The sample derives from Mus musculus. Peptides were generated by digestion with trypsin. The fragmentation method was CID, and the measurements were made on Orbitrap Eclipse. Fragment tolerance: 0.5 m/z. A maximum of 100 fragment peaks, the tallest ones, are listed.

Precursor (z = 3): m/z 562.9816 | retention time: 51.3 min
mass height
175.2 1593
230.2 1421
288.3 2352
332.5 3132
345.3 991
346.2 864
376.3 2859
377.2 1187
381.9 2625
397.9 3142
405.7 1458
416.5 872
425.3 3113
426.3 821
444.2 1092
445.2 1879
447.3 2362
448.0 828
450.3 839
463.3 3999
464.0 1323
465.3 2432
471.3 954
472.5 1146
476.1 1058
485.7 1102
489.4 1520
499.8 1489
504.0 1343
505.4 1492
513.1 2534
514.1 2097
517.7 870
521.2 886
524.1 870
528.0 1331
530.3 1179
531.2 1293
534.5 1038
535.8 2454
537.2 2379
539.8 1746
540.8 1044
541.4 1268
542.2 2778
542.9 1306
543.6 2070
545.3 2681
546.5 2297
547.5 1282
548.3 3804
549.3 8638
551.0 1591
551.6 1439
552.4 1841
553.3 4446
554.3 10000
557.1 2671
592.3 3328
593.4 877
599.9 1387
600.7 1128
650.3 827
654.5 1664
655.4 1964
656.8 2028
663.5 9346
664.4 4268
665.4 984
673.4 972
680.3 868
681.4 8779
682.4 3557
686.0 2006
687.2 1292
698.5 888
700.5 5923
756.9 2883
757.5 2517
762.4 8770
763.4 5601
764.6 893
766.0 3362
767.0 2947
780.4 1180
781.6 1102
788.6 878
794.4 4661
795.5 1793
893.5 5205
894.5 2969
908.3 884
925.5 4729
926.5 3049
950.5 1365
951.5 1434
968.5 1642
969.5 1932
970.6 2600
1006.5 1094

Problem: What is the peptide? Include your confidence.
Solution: (+229.16)-FTNAVMLQQHIR
ID confidence: confident, 99%

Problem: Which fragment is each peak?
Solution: y1 = 175.2, y2 = 288.3, y6^2 = 397.9, y3 = 425.3, y3 M+1 = 426.3, b6^2 = 447.3, a2 = 450.3, y7^2 = 463.3, b7^2 = 504.0, y9^2 = 548.3, y4 = 553.3, b3 = 592.3, b3 M+1 = 593.4, b4 = 663.5, b4 M+1 = 664.4, y5 = 681.4, y5 M+1 = 682.4, b10^2 = 700.5, b11^2 = 756.9, b5 = 762.4, b5 M+1 = 763.4, y6 = 794.4, y6 M+1 = 795.5, b6 = 893.5, b6 M+1 = 894.5, y7 = 925.5, y7 M+1 = 926.5, b7 = 1006.5

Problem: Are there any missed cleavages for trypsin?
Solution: No site was missed.